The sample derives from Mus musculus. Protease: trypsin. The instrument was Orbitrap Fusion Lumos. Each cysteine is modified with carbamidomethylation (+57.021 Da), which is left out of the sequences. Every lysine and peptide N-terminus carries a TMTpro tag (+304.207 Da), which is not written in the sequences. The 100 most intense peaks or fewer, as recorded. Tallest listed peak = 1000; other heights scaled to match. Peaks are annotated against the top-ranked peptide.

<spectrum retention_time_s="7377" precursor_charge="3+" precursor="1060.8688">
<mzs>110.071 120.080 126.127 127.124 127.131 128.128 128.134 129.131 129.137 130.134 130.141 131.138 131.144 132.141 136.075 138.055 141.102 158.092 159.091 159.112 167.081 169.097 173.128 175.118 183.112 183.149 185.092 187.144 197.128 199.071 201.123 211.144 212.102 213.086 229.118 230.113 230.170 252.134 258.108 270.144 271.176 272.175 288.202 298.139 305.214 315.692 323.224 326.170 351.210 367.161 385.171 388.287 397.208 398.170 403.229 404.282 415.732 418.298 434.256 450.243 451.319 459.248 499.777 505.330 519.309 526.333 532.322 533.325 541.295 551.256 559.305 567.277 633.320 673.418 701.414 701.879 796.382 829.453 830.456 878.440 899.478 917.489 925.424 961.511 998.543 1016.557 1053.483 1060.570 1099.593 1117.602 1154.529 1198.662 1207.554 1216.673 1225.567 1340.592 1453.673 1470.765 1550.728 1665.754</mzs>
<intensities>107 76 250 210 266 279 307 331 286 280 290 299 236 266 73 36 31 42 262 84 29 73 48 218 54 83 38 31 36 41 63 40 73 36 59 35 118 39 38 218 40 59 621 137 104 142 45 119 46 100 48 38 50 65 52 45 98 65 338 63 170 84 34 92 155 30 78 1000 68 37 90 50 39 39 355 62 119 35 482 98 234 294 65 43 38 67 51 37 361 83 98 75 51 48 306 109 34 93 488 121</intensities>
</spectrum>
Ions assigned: 533.325 is b2; 288.202 is y2; 1550.728 is y13; 830.456 is b5; 1099.593 is b8-18; 701.414 is b4; 434.256 is b1; 129.131 is tag reporter; 128.134 is tag reporter; 1225.567 is y10; 131.138 is tag reporter; 917.489 is b6; 130.141 is tag reporter; 129.137 is tag reporter; 130.134 is tag reporter; 128.128 is tag reporter; 132.141 is tag reporter; 127.131 is tag reporter; 159.091 is imm. W; 126.127 is tag reporter; 131.144 is tag reporter; 899.478 is b6-18; 175.118 is y1; 127.124 is tag reporter; 298.139 is internal PAE; 1665.754 is y14; 326.170 is internal IDP; 796.382 is y6; 1340.592 is y11; 305.214 is whole tag; 1154.529 is y9; 505.330 is a2; 1117.602 is b8; 183.149 is internal PL-28; 1198.662 is b9-18; 169.097 is internal PA; 136.075 is imm. Y; 212.102 is internal TQ-18; 1016.557 is b7; 925.424 is y7; 201.123 is internal VT; 229.118 is internal ID; 183.112 is internal VT-18; 403.229 is y3; 1207.554 is y10-18; 1053.483 is y8; 397.208 is internal VPAE; 173.128 is internal VT-28; 385.171 is internal PAES; 1216.673 is b9; 158.092 is y1-17; 211.144 is internal PL; 271.176 is y2-17; 673.418 is a4; 633.320 is y5; 185.092 is internal DP-28; 998.543 is b7-18; 258.108 is internal QE; 197.128 is internal VP; 213.086 is internal DP; 230.113 is internal TQ; 1453.673 is y12; 141.102 is internal PA-28
What it could be:
1) EVPAESVTVWIDPLDATQEYTEDLR, probability 99%
Modified residues: only the fixed ones; Molecular formula: C135[13C]7H219N31[15N]2O49; Precursor mass error: +0.3 ppm; Explained intensity: 80%; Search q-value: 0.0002; Protein: Golgi-resident adenosine 3',5'-bisphosphate 3'-phosphatase (Bpnt2, Q80V26); Protein positions: 161-185; Observed mass: 3179.585 Da